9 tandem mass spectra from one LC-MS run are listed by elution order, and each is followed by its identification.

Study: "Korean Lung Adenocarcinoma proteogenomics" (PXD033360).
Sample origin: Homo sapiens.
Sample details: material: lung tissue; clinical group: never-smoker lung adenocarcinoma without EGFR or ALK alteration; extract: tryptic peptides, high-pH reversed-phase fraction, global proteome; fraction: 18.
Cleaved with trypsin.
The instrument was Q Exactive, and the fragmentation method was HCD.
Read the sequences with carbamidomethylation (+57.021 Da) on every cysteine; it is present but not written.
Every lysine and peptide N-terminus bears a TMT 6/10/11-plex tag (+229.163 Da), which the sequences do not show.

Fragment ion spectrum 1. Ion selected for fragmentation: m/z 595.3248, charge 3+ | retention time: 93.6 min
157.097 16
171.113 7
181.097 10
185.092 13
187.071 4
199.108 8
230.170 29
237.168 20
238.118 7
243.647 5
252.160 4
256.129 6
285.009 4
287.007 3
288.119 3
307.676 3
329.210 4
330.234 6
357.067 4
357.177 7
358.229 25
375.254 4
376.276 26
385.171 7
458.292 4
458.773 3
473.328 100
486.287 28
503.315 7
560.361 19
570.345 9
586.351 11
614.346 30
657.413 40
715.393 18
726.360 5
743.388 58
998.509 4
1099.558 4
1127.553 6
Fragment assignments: 376.28 y1+ +K | 473.33 y2+ +P | 237.17 y2++ | 560.36 y3+ +S | 657.41 y4+ +P | 329.21 y4++ | 358.23 b1+ +Q | 486.29 b2+ +Q | 614.35 b3+ +Q | 743.39 b4+ +E | 998.51 b7+ +PTG | 1127.55 b8+ +E | 726.36 b4-NH3+ | 330.23 a1+ | 458.29 a2+ | 586.35 a3+ | 715.39 a4+ | 1099.56 a8+ | 157.10 PS-CO internal | 171.11 PT-CO internal | 181.10 PT-H2O internal | 185.09 PS internal | 187.07 GE internal | 199.11 PT internal | 238.12 PTG-H2O internal | 256.13 PTG internal | 288.12 TGE internal | 385.17 EPTG internal | 230.17 whole tag
Suggested sequence: QQQEPTGEPSPK
P(correct): 99%

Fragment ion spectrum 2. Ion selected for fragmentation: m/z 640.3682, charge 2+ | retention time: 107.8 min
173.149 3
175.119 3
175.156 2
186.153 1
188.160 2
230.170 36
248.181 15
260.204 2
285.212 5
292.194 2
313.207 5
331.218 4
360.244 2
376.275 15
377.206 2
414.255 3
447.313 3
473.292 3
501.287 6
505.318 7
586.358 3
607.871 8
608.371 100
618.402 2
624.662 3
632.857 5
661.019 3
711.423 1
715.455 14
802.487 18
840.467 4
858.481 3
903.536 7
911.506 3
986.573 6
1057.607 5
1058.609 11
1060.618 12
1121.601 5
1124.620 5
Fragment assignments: 376.28 y1+ +K | 505.32 y2+ +E | 618.40 y3+ +L | 715.46 y4+ +P | 802.49 y5+ +S | 903.54 y6+ +T | 377.21 b1+ +M(+15.99) | 414.26 b2-CH4SO+ | 501.29 b3-CH4SO+ | 711.42 b5-CH4SO+ | 840.47 b6-CH4SO+ | 608.37 parent-CH4SO++ | 230.17 whole tag
Suggested sequence: M(+15.99)TSPLEK
P(correct): 99%

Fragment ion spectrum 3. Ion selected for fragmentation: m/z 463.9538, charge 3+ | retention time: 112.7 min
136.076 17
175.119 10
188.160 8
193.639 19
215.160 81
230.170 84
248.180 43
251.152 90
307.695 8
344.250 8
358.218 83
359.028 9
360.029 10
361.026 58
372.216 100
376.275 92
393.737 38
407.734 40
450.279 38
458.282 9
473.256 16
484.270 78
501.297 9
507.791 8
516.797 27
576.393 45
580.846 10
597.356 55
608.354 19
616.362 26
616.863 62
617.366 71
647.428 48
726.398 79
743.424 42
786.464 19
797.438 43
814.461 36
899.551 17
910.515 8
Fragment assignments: 376.28 y1+ +K | 576.39 y3+ +LS | 647.43 y4+ +A | 193.64 b1++ +R | 501.30 b2+ +D | 251.15 b2++ | 307.70 b3++ +L | 743.42 b4+ +E | 372.22 b4++ | 814.46 b5+ +A | 407.73 b5++ | 507.79 b7++ +LS | 484.27 b2-NH3+ | 597.36 b3-NH3+ | 726.40 b4-NH3+ | 797.44 b5-NH3+ | 910.52 b6-NH3+ | 786.46 a5+ | 458.28 parent-NH3+++ | 230.17 whole tag
Suggested sequence: RDLEALSK
P(correct): 99%

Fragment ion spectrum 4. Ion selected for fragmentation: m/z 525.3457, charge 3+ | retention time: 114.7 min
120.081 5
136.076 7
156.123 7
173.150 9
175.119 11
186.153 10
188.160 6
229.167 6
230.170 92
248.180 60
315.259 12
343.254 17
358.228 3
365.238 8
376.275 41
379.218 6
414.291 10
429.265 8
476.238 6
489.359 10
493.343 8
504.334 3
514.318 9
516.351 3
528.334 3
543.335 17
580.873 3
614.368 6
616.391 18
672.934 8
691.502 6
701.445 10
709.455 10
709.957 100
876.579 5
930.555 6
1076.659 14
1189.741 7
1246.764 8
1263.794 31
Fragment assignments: 376.28 y1+ +K | 489.36 y2+ +L | 516.35 y5++ +ANK | 580.87 y6++ +E | 616.39 y7++ +A | 343.25 b1+ +I | 414.29 b2+ +A | 543.34 b3+ +E | 614.37 b4+ +A | 315.26 a1+ | 230.17 whole tag
Suggested sequence: IAEANKLK
P(correct): 99%

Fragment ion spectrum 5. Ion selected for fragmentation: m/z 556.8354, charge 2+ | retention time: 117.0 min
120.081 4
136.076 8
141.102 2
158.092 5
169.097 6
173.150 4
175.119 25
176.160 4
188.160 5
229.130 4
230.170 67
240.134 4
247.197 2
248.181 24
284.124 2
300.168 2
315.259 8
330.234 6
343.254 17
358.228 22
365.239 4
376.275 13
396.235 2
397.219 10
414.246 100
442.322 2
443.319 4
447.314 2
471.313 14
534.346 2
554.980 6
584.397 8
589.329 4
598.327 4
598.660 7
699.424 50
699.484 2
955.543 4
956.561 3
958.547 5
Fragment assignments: 175.12 y1+ +R | 414.25 y4+ +PAA | 358.23 b1+ +Q | 471.31 b2+ +I | 584.40 b3+ +L | 699.42 b4+ +D | 158.09 y1-NH3+ | 229.13 y2-NH3+ | 300.17 y3-NH3+ | 396.24 y4-H2O+ | 397.22 y4-NH3+ | 330.23 a1+ | 443.32 a2+ | 141.10 PA-CO internal | 169.10 PA internal | 240.13 PAA internal | 284.12 DPA internal | 230.17 whole tag
Suggested sequence: QILDPAAR
P(correct): 98%

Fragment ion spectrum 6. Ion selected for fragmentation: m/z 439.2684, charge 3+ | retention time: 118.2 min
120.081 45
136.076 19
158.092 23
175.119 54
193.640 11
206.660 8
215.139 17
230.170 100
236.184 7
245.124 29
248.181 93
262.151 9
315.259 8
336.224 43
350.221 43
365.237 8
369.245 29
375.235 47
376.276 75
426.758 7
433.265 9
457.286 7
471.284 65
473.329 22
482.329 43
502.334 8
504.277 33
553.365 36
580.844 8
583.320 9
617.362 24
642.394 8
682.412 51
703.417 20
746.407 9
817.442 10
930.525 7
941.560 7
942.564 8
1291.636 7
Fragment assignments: 175.12 y1+ +R | 262.15 y2+ +S | 375.24 y3+ +L | 504.28 y4+ +E | 617.36 y5+ +L | 746.41 y6+ +E | 817.44 y7+ +A | 930.53 y8+ +L | 193.64 b1++ +R | 350.22 b4++ +LAE | 941.56 b6+ +LE | 471.28 b6++ | 158.09 y1-NH3+ | 245.12 y2-NH3+ | 482.33 b2-NH3+ | 553.37 b3-NH3+ | 682.41 b4-NH3+ | 433.27 parent-H2O+++ | 230.17 whole tag | 942.56 b6+ iso1
Suggested sequence: RLAELELSR
P(correct): 99%

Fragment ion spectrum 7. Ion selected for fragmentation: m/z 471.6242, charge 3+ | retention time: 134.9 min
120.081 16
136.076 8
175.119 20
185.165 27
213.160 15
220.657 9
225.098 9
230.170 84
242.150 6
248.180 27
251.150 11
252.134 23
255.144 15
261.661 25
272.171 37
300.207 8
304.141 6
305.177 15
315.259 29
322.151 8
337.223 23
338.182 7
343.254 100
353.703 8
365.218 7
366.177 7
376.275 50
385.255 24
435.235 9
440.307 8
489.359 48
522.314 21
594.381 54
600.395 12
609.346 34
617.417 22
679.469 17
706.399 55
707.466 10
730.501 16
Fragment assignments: 175.12 y1+ +R | 272.17 y2+ +P | 385.26 y3+ +L | 522.31 y4+ +H | 261.66 y4++ | 609.35 y5+ +S | 305.18 y5++ | 706.40 y6+ +P | 353.70 y6++ | 343.25 b1+ +L | 440.31 b2+ +P | 594.38 b4+ +PG | 707.47 b5+ +L | 255.14 y2-NH3+ | 315.26 a1+ | 679.47 a5+ | 225.10 SH internal | 251.15 HL internal | 252.13 PPG internal | 304.14 PSH-H2O internal | 322.15 PSH internal | 338.18 SHL internal | 365.22 PPGL internal | 435.24 LPSH internal | 230.17 whole tag
Suggested sequence: LPPGLPSHLPR
P(correct): 99%

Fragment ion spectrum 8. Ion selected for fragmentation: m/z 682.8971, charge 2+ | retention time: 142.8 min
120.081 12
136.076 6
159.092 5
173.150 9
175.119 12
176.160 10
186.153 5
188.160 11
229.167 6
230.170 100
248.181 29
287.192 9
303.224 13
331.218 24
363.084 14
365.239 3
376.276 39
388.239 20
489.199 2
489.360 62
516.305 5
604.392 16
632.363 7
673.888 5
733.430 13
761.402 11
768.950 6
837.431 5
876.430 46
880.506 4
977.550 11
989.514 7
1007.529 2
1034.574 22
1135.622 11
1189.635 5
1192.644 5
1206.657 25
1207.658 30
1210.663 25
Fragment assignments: 376.28 y1+ +K | 489.36 y2+ +L | 604.39 y3+ +D | 733.43 y4+ +E | 880.51 y5+ +F | 977.55 y6+ +P | 1034.57 y7+ +G | 331.22 b1+ +T | 388.24 b2+ +G | 632.36 b4+ +PF | 761.40 b5+ +E | 876.43 b6+ +D | 989.51 b7+ +L | 303.22 a1+ | 673.89 parent-H2O++ | 489.20 PFED internal | 120.08 Imm-F | 230.17 whole tag
Suggested sequence: TGPFEDLK
P(correct): 99%

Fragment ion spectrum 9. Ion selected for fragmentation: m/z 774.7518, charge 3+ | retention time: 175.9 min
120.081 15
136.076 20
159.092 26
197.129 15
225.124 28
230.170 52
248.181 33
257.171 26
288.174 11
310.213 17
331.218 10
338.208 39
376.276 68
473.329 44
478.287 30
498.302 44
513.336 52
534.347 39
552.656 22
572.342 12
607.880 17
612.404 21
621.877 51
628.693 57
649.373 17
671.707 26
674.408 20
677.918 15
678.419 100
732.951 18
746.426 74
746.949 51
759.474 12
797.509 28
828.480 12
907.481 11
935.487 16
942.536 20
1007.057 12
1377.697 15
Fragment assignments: 376.28 y1+ +K | 513.34 y2+ +H | 257.17 y2++ | 612.40 y3+ +V | 759.47 y4+ +F | 331.22 b1+ +T | 478.29 b2+ +F | 674.41 b4+ +PV | 935.49 b6+ +TC | 1377.70 b10+ | 120.08 Imm-F | 159.09 Imm-W | 230.17 whole tag
Suggested sequence: TFPVTCLVDDWFVHK
P(correct): 99%